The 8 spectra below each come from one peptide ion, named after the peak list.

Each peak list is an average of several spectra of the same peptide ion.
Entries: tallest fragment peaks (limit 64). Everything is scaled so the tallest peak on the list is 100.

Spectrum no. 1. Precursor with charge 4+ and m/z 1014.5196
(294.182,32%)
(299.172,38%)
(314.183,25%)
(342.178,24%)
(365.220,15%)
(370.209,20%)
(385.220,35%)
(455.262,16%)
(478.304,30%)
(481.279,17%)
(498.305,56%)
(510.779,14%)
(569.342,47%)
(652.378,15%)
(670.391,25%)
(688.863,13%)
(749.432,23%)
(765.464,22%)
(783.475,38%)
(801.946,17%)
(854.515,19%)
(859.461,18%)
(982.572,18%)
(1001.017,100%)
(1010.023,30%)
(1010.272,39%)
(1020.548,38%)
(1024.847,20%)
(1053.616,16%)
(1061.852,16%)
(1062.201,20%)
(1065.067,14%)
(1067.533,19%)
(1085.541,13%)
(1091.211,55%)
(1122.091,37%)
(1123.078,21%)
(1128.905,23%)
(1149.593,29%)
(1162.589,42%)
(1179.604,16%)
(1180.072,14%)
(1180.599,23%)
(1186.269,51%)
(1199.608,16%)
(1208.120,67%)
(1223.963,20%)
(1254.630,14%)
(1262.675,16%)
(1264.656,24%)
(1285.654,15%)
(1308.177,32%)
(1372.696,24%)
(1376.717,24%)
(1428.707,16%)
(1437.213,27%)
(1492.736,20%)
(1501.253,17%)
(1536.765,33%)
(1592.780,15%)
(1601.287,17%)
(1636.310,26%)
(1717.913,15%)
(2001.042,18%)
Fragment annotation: 1001.017 -> y18 2+ | 1208.120 -> y22 2+ | 498.305 -> b5 | 569.342 -> b6 | 1010.272 -> prec-NH3 4+ | 299.172 -> int NAL | 1020.548 -> y9 | 783.475 -> b8 | 1122.091 -> y20 2+ | 385.220 -> b4 | 1308.177 -> y24 2+ | 294.182 -> y2 | 1010.023 -> prec-H2O 4+ | 478.304 -> y4 | 1149.593 -> y10 | 1437.213 -> y26 2+ | 314.183 -> b3 | 670.391 -> b7 | 1372.696 -> y25 2+ | 1376.717 -> y12 | 1264.656 -> y23 2+ | 749.432 -> y6 | 765.464 -> b8-H2O | 1492.736 -> y27-H2O 2+ | 370.209 -> int NALA | 854.515 -> b9 | 859.461 -> y15 2+ | 2001.042 -> y18 | 982.572 -> b10 | 1601.287 -> y29 2+ | 481.279 -> b5-NH3 | 801.946 -> y14 2+ | 1262.675 -> y11 | 1179.604 -> y21 2+ | 1428.707 -> y26-NH3 2+ | 1053.616 -> b11 | 1199.608 -> y22-NH3 2+ | 1592.780 -> y29-NH3 2+ | 652.378 -> b7-H2O | 365.220 -> y3 | 1717.913 -> y15 | 510.779 -> y9 2+ | 1065.067 -> y19 2+ | 1254.630 -> b36 3+ | 688.863 -> y12 2+
Peptide matches:
#1 AKNALATIAQAQ[+0.9840]EESLGDNKPADDLLNLEGVDRDLAFK	95%
Calculated mass: 4054.0495 Da
Bonds covered: 28 of 37

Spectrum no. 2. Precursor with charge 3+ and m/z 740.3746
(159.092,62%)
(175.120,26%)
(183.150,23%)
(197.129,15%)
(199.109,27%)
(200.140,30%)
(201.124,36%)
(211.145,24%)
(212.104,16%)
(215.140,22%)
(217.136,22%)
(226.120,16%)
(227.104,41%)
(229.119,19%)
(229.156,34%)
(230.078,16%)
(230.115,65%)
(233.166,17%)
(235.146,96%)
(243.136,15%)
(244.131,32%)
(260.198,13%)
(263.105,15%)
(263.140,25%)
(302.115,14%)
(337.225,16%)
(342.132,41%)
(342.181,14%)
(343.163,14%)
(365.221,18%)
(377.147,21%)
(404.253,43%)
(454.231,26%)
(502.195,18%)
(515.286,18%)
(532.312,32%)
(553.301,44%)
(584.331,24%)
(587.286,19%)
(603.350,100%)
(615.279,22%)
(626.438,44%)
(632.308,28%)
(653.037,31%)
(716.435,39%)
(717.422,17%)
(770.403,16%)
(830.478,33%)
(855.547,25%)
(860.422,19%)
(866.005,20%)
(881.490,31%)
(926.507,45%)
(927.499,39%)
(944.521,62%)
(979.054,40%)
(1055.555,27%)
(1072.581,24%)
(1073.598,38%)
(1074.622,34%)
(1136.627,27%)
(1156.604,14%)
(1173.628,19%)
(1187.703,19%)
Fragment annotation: 603.350 -> y6 | 944.521 -> y9 | 159.092 -> W immonium | 926.507 -> y9-H2O | 404.253 -> y4 | 716.435 -> y7 | 927.499 -> y9-NH3 | 830.478 -> y8 | 532.312 -> y5 | 632.308 -> b6 | 1055.555 -> y10-NH3 | 1072.581 -> y10 | 615.279 -> b6-NH3 | 377.147 -> int FDN | 860.422 -> b8 | 1173.628 -> y11 | 502.195 -> b5-NH3 | 515.286 -> y5-NH3 | 1156.604 -> y11-NH3 | 342.181 -> int NNL | 343.163 -> int DNI | 260.198 -> y2
Peptide matches:
#1 AAFDNILDWTQNNLAQGSLK	99%
Calculated mass: 2218.1018 Da
Bonds covered: 11 of 19

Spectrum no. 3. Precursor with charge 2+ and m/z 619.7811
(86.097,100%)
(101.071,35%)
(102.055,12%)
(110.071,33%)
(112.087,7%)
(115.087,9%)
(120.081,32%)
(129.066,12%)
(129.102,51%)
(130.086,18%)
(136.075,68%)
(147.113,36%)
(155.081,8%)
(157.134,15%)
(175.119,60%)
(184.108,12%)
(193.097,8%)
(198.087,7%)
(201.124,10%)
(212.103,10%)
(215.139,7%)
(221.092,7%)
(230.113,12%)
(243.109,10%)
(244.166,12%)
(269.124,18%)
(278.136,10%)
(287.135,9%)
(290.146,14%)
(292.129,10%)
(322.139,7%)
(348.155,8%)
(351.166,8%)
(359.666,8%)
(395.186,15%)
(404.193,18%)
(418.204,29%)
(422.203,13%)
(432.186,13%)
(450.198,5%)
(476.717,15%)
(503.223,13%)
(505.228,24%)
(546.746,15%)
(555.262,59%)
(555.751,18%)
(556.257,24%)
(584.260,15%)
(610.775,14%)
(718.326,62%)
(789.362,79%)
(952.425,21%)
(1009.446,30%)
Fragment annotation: 789.362 -> y6 | 136.075 -> Y immonium | 718.326 -> y5 | 175.119 -> y1 | 555.262 -> y4 | 101.071 -> a2 | 110.071 -> H immonium | 1009.446 -> y8 | 418.204 -> y3 | 556.257 -> y9 2+ 13C | 505.228 -> y8 2+ | 952.425 -> y7 | 269.124 -> b4-H2O | 555.751 -> y9 2+ | 546.746 -> y9-H2O 2+ | 395.186 -> y6 2+ | 584.260 -> y10 2+ | 476.717 -> y7 2+ | 290.146 -> y2 | 610.775 -> prec-H2O 2+ | 503.223 -> b6-H2O | 422.203 -> a5 | 432.186 -> b5-H2O | 230.113 -> b3 | 129.066 -> b2 | 212.103 -> b3-H2O | 292.129 -> int GYA | 287.135 -> b4 | 193.097 -> int GY-CO | 359.666 -> y5 2+ | 322.139 -> int TGY | 221.092 -> int GY | 112.087 -> R-NH3 immonium | 450.198 -> b5
Peptide matches:
#1 AGTGYAYHQDR	99%
Calculated mass: 1237.5476 Da
Bonds covered: 10 of 10

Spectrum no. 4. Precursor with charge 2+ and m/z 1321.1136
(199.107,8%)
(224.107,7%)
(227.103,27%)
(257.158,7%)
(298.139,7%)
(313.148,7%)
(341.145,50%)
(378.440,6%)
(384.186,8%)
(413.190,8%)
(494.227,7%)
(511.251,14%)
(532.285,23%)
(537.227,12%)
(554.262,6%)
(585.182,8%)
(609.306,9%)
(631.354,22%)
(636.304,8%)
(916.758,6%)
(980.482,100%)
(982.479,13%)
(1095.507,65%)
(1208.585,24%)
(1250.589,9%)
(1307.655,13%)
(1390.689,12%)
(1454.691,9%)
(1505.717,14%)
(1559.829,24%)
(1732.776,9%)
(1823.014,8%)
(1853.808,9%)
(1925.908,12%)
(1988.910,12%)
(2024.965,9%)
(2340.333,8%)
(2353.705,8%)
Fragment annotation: 980.482 -> y10 | 1095.507 -> y11 | 341.145 -> int PEN | 227.103 -> int PE | 1208.585 -> y12 | 532.285 -> y6 | 631.354 -> y7 | 511.251 -> int PENAV | 1505.717 -> y15-CH4SO | 1307.655 -> y13 | 1988.910 -> y19 | 537.227 -> b6-NH3 | 1390.689 -> y14-CH4SO | 1454.691 -> y14 | 1732.776 -> y16 | 636.304 -> b7-NH3 | 199.107 -> int PE-CO | 298.139 -> int APE | 257.158 -> y2-NH3 | 554.262 -> b6
Peptide matches:
#1 AAPENAVANAYDM[+15.9949]VIN[+0.9840]GYEVGGGSVR	90%
Calculated mass: 2640.2126 Da
Bonds covered: 10 of 25

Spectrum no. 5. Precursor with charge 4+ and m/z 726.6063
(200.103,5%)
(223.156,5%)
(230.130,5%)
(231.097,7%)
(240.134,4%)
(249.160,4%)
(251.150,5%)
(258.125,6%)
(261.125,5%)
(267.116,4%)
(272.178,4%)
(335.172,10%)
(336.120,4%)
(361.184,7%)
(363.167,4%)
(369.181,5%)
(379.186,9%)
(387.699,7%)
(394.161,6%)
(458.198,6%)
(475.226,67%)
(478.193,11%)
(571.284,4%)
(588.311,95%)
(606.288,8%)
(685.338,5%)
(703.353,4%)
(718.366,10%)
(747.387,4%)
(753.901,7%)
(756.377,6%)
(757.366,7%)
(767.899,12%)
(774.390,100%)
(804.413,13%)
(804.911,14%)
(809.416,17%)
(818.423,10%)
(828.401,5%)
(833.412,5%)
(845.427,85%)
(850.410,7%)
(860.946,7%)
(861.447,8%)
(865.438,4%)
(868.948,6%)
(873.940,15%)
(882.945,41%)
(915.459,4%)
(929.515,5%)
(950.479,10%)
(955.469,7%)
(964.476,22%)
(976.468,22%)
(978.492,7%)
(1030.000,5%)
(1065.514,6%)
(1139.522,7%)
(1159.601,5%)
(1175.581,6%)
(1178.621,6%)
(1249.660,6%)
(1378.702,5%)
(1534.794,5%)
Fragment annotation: 774.390 -> y6 | 588.311 -> y5 | 845.427 -> y7 | 475.226 -> y4 | 882.945 -> b17 2+ | 976.468 -> y8 | 964.476 -> b18 2+ | 809.416 -> y21 3+ | 873.940 -> b17-H2O 2+ | 767.899 -> b15 2+ | 478.193 -> b5 | 818.423 -> b16 2+ | 718.366 -> b14 2+ | 335.172 -> a4 | 379.186 -> y6-NH3 2+ | 606.288 -> b6 | 231.097 -> int TE | 955.469 -> b18-H2O 2+ | 850.410 -> b8 | 1139.522 -> y9 | 361.184 -> y3 | 757.366 -> y6-NH3 | 387.699 -> y6 2+ | 756.377 -> y6-H2O | 258.125 -> int AW | 1249.660 -> b12 | 1178.621 -> b11 | 458.198 -> y4-NH3 | 394.161 -> int TEY | 1065.514 -> b20 2+ | 1378.702 -> b13 | 200.103 -> b3 | 230.130 -> int AW-CO | 1534.794 -> b15 | 828.401 -> y7-NH3 | 1030.000 -> b19 2+ | 336.120 -> int GYD | 363.167 -> b4 | 571.284 -> y5-NH3
Peptide matches:
#1 AAGYDKPFKTVAEGVTEYMAWLNRDA	99%
Calculated mass: 2902.3960 Da
Bonds covered: 18 of 25

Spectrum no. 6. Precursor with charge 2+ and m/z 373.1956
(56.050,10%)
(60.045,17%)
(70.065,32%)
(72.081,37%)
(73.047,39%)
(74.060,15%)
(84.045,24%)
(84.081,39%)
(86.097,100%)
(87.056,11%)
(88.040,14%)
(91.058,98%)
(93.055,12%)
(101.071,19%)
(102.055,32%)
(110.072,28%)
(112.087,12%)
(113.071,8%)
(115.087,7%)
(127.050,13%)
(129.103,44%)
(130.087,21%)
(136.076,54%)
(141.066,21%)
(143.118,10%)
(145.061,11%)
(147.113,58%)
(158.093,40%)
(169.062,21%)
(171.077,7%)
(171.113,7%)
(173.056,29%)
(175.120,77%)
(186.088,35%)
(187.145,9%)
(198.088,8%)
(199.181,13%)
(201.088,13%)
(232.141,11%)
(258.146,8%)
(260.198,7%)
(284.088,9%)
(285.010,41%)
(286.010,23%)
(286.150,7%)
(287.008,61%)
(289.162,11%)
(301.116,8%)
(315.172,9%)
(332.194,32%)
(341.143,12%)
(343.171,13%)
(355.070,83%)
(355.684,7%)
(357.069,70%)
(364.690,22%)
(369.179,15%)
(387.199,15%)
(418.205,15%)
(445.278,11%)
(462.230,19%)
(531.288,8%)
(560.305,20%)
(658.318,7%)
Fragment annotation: 86.097 -> L/I immonium | 147.113 -> y1 | 129.103 -> y1-H2O | 158.093 -> a2 | 84.081 -> K-NH3 immonium | 186.088 -> b2 | 332.194 -> y3 | 84.045 -> Q-NH3 immonium | 169.062 -> b2-NH3 | 130.087 -> y1-NH3 | 560.305 -> y5 | 101.071 -> Q immonium | 88.040 -> D immonium | 87.056 -> N immonium | 445.278 -> y4 | 284.088 -> b3-NH3 | 258.146 -> y2-NH3 | 301.116 -> b3
Peptide matches:
#1 ANDLGQK	98%
Calculated mass: 744.3766 Da
Bonds covered: 4 of 6

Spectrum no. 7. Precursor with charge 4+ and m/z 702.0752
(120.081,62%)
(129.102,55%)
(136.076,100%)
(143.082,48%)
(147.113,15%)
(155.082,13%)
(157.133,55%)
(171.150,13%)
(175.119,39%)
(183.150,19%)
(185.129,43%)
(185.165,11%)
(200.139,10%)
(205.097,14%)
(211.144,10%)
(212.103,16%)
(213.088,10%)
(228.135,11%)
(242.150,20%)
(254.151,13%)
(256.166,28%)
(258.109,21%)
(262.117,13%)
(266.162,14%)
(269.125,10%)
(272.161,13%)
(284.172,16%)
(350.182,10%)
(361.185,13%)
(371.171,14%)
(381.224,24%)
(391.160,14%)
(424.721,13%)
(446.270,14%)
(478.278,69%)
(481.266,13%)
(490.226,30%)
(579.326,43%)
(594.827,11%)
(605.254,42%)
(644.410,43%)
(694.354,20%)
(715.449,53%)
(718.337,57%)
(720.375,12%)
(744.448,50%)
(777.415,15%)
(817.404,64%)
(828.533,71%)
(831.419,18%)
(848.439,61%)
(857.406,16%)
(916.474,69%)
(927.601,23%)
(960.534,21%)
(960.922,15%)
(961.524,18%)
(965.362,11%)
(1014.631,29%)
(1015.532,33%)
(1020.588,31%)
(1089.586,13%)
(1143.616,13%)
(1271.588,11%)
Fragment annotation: 136.076 -> Y immonium | 478.278 -> y4 | 120.081 -> F immonium | 129.102 -> y1-H2O | 143.082 -> b2 | 579.326 -> y5 | 381.224 -> y3 | 258.109 -> b3 | 694.354 -> y6 | 284.172 -> y2 | 147.113 -> y1 | 960.922 -> y16 2+ | 266.162 -> y2-H2O | 1271.588 -> y11 | 269.125 -> int PNG
Peptide matches:
#1 AADPNGFLVYFSDHGEEVYDTPPHK	90%
Calculated mass: 2804.2718 Da
Bonds covered: 10 of 24

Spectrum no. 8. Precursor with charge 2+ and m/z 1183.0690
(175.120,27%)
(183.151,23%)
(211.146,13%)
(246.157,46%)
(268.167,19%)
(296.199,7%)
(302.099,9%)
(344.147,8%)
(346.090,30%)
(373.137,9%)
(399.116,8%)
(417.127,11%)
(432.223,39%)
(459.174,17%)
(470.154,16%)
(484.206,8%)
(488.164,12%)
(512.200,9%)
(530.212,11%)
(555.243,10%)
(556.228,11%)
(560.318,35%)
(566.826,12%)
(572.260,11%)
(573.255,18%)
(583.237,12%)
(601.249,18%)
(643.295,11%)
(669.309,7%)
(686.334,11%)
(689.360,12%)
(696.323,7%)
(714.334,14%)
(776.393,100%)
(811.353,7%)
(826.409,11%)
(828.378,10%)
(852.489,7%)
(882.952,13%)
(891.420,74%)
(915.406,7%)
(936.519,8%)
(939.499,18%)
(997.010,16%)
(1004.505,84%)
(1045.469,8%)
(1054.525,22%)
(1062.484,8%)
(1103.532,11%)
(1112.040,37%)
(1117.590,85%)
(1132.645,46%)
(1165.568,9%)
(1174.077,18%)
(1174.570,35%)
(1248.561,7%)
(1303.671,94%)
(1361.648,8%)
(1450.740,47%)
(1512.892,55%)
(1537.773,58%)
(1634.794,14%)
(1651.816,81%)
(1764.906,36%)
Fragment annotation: 776.393 -> y7 | 1303.671 -> y11 | 1117.590 -> y10 | 1004.505 -> y9 | 1651.816 -> y14 | 891.420 -> y8 | 1537.773 -> y13 | 1450.740 -> y12 | 246.157 -> y2 | 432.223 -> y4 | 1112.040 -> y19 2+ | 1764.906 -> y15 | 560.318 -> y5 | 1174.570 -> prec-NH3 2+ | 346.090 -> int N[+0.9840]DD | 175.120 -> y1 | 1054.525 -> y18 2+ | 939.499 -> y16 2+ | 1174.077 -> prec-H2O 2+ | 601.249 -> b6 | 573.255 -> a6 | 459.174 -> int N[+0.9840]DDL | 470.154 -> b5-H2O | 997.010 -> y17 2+ | 714.334 -> b7 | 1634.794 -> y14-NH3 | 882.952 -> y15 2+ | 488.164 -> b5 | 583.237 -> b6-H2O | 689.360 -> y6 | 417.127 -> int AN[+0.9840]DD | 1103.532 -> y19-NH3 2+ | 686.334 -> a7 | 826.409 -> y14 2+ | 828.378 -> b8 | 373.137 -> b4 | 302.099 -> int AN[+0.9840]D | 344.147 -> int DDL | 1361.648 -> b12 | 1062.484 -> b10 | 811.353 -> b8-NH3 | 1248.561 -> b11 | 915.406 -> b9 | 696.323 -> b7-H2O
Peptide matches:
#1 AAN[+0.9840]DDLLNSFWLLDSEKGEAR	99%
Calculated mass: 2364.1234 Da
Bonds covered: 18 of 20

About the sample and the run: The sample was obtained from Escherichia coli. The spectra were recorded with HCD fragmentation.